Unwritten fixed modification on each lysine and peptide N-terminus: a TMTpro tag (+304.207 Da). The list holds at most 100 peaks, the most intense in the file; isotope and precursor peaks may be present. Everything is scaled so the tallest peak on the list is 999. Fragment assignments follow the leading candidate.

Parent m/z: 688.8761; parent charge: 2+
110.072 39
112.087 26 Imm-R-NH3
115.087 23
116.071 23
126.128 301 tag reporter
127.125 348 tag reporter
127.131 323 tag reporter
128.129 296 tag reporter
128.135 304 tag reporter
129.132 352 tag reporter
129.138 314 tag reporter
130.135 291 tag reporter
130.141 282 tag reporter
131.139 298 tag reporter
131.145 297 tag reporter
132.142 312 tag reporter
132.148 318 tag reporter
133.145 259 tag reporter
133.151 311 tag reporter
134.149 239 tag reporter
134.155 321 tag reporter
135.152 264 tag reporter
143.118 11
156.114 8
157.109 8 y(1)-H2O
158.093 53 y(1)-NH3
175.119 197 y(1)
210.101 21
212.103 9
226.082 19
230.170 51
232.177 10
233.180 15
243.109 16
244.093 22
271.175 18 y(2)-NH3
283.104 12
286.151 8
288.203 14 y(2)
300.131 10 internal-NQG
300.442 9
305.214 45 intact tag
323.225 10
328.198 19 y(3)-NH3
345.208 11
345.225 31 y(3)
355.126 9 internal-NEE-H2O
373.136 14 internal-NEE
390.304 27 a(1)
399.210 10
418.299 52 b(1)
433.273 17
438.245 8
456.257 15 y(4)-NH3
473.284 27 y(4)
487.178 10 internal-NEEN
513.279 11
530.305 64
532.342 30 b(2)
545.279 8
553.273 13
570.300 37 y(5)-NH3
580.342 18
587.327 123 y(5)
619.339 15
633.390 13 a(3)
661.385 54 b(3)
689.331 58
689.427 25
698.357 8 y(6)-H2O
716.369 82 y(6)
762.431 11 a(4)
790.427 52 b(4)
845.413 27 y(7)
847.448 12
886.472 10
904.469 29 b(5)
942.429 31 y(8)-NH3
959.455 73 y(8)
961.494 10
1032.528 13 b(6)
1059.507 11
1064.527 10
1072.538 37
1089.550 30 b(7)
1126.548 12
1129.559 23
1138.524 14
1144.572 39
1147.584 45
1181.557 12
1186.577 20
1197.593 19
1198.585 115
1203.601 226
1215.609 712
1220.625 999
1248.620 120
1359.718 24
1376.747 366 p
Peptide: LNEENQGLR (confidence 0.99)
Calculated monoisotopic mass: 1375.7380 Da
Intensity explained: 70%
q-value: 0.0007
Order not shown by the fragments: none

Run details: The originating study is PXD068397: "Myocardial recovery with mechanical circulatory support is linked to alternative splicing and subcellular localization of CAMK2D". The sample analysed here came from Homo sapiens. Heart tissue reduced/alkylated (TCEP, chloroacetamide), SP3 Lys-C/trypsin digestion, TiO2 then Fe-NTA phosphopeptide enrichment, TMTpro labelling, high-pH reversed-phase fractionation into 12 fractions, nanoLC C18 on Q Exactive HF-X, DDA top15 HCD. The protease used was trypsin. Acquisition was done on Q Exactive HF-X. The peak lists were processed by MaxQuant, which moves fragments of known charge to their 1+ m/z.